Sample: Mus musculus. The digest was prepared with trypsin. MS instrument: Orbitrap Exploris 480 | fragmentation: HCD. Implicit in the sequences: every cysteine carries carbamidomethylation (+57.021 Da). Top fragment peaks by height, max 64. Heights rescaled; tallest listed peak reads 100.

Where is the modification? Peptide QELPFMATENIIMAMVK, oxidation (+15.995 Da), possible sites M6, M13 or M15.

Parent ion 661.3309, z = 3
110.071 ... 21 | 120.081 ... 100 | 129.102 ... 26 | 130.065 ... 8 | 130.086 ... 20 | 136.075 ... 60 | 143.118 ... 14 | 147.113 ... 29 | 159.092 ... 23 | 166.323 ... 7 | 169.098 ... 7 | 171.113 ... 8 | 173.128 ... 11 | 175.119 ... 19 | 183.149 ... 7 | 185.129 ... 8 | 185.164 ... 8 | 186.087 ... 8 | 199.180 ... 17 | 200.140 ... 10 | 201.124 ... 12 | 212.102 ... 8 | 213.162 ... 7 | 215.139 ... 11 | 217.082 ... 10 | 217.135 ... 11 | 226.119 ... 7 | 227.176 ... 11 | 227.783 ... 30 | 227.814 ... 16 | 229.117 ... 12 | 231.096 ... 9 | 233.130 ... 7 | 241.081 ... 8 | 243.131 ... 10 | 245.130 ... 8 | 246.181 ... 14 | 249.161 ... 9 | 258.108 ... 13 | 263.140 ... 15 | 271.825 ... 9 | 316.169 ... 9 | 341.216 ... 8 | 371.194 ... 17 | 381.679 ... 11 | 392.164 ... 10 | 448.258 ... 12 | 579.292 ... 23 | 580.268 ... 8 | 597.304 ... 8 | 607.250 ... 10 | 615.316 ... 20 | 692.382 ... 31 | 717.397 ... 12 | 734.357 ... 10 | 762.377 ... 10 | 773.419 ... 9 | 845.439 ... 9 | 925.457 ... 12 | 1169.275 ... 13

Modified at M6: QELPFM[Oxidation]ATENIIMAMVK. What is seen for y5 at 579.292 and y6 at 692.382 fits M6 and does not fit M13. Localization to M6 is in line with y4 at 448.258, y5 at 579.292 and y6 at 692.382; localization to M15 is not.

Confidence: 0.99
Annotated peaks: 120.081 Imm-F, 129.102 y1-H2O, 130.086 y1-NH3, 147.113 y1, 241.081 b2-NH3, 246.181 y2, 258.108 b2, 316.169 internal IMA, 341.216 internal NII, 371.194 b3, 392.164 internal PFM[Oxidation], 448.258 y4, 579.292 y5, 597.304 b5-H2O, 615.316 b5, 692.382 y6